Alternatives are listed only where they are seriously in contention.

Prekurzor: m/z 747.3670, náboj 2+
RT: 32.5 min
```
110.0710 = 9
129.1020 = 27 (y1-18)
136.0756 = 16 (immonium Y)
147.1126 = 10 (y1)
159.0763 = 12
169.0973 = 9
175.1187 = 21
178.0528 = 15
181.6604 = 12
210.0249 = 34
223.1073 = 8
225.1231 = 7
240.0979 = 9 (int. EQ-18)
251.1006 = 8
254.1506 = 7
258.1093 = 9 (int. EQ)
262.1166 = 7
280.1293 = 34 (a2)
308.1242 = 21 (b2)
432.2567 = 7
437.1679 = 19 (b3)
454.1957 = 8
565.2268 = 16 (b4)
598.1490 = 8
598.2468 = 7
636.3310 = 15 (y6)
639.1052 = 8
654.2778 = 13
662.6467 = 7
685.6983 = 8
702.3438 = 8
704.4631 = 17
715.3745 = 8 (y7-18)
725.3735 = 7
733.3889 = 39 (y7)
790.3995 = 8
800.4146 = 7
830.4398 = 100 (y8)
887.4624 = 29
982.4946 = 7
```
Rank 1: [Carbamidomethyl]-SYEQVPPPGFTSK
Probability: 0.75

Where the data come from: The biological source of the sample is Mus musculus. Recorded for this sample: material: keratinocytes; genotype: Cre-inducible TurboID-MAP3K1 transgenic. Peptides were produced with trypsin as the protease. Spectra were recorded on Orbitrap Eclipse using HCD fragmentation.